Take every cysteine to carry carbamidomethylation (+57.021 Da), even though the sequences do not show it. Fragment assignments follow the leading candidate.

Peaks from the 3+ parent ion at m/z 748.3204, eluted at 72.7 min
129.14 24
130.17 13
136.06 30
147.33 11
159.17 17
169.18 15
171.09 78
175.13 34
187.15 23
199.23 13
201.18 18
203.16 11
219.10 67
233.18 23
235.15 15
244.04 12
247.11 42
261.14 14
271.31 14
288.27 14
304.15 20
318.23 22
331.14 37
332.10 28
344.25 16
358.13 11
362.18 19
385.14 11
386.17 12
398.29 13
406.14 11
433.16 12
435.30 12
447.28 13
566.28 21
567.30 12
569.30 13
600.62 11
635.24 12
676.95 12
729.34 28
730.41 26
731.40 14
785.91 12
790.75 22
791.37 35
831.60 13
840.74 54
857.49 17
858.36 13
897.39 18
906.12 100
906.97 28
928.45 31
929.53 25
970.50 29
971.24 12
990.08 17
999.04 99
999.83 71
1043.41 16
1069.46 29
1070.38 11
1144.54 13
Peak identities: no ion series assigned
Best candidate: unassigned
Measured neutral mass: 2241.939 Da

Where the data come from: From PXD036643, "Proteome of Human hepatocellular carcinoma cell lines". Sample source (organism): Homo sapiens. The sample: run type: fraction series; strain: HCCLM3; material: cultured cells; health: hepatocellular carcinoma; medium: DMEM with 10% fetal bovine serum; extract: whole-cell lysate tryptic peptides, high-pH reversed-phase fractionated; fraction: 4. Digestion protease: trypsin. Acquired on Q Exactive HF with HCD. Low-resolution MS/MS; allow 0.5 m/z on fragment masses.